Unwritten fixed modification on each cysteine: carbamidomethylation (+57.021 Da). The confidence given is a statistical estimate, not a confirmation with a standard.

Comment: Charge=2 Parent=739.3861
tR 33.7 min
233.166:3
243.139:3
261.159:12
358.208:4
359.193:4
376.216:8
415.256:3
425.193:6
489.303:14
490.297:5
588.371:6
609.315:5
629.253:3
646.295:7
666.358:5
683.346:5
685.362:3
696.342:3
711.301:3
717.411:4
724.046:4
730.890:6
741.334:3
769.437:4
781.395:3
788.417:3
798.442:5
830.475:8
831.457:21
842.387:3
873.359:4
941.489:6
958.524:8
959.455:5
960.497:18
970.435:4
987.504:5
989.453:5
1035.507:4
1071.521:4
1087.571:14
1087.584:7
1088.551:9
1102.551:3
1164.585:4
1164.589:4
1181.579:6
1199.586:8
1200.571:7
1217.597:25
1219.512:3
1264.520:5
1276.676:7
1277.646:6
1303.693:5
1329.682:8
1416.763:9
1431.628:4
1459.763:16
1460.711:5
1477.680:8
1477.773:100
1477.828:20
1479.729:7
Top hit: FLEQQ(+0.98)NQ(+0.98)VLQTK, fairly confident
Elemental formula: C65H104N16O23; Monoisotopic mass: 1476.7460 Da; Share of listed intensity explained: 30%; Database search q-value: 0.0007; Precursor neutral mass: 1476.758 Da; Residues the ladder does not order: F1-L2, Q10-K12
Fragment assignments: 376.216: y_3, 489.303: y_4, 588.371: y_5, 717.411: y_6, 831.457: y_7, 960.497: y_8, 1088.551: y_9, 1217.597: y_10, 261.159: b_2, 989.453: b_8, 1102.551: b_9, 358.208: y_3-H2O, 359.193: y_3-NH3, 1071.521: y_9-NH3, 1199.586: y_10-H2O, 1200.571: y_10-NH3, 873.359: b_7-NH3, 233.166: a_2

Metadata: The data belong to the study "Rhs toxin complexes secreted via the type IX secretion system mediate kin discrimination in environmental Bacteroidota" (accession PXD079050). Taxon: Chryseobacterium nematophagum. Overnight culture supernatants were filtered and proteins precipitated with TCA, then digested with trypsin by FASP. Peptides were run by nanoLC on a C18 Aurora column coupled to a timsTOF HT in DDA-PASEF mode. Sample conditions: material: culture supernatant (secreted proteins); genotype: wild type; time: overnight culture; extract: TCA precipitation. The digestion used trypsin. The spectra were recorded on timsTOF HT.